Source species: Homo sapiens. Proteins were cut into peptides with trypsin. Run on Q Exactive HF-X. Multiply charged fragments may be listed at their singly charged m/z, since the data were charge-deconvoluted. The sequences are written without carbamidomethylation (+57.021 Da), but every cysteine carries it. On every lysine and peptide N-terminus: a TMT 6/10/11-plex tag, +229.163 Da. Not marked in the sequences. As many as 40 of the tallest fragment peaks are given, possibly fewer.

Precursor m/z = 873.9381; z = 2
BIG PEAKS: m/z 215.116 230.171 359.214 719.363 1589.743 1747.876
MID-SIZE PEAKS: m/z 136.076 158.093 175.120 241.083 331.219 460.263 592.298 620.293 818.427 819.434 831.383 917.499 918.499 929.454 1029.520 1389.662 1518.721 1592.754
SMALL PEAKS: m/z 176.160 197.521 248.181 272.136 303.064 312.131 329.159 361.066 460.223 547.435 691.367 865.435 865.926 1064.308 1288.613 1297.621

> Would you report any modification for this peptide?
No modification to report.

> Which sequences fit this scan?
ETCVVVYTGYGNR 99%

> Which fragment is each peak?
tag ion (230.171) | b4 (719.363) | b1 (359.214) | y1 (175.120) | a1 (331.219) | b3 (620.293) | immonium Y (136.076) | b5 (818.427) | b2 (460.263) | y1-NH3 (158.093) | b6 (917.499) | y8 (929.454) | a3 (592.298) | y2-NH3 (272.136) | internal TCVV (460.223) | a4 (691.367) | precursor-NH3++ (865.435) | y3-NH3 (329.159)

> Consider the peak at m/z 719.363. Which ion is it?
The ion b4 accounts for m/z 719.363: the first 4 residues (ETCV), charge 1+.